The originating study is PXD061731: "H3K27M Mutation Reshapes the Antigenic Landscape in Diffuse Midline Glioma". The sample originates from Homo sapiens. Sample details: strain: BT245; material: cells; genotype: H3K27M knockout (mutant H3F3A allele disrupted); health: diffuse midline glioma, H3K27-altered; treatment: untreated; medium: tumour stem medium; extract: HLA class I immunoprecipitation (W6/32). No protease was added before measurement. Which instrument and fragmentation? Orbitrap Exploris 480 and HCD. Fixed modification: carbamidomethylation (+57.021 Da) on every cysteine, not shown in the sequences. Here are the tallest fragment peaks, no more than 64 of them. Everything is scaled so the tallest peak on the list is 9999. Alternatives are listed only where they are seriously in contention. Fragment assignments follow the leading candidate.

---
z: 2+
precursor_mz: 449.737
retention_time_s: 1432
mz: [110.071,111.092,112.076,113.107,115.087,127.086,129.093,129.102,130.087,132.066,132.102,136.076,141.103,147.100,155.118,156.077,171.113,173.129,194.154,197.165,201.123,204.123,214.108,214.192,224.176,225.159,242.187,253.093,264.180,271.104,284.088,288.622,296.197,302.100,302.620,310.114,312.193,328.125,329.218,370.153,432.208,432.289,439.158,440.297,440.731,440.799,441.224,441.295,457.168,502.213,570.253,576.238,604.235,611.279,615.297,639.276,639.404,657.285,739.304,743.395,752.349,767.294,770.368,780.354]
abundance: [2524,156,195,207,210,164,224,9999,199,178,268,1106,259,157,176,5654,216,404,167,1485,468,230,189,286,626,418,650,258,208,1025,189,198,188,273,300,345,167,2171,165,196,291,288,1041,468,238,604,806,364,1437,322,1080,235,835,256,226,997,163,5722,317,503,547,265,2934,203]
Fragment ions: 156.077 is y1; 271.104 is y2; 328.125 is y3; 457.168 is y4; 570.253 is y5; 657.285 is y6; 770.368 is y7; 242.187 is b2; 329.218 is b3; 743.395 is b7; 253.093 is y2-H2O; 310.114 is y3-H2O; 439.158 is y4-H2O; 639.276 is y6-H2O; 224.176 is b2-H2O; 225.159 is b2-NH3; 312.193 is b3-NH3; 214.192 is a2; 440.731 is precursor-H2O++; 441.224 is precursor-NH3++; 173.129 is internal-LS-CO; 201.123 is internal-LS; 284.088 is internal-EGD-H2O; 302.100 is internal-EGD; 110.071 is immonium H
Assignment: KLSLEGDH (prob. 99%)
Modified residues: none
Backbone bonds with an ion: 7 of 7
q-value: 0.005
Residues whose order the peaks leave open: none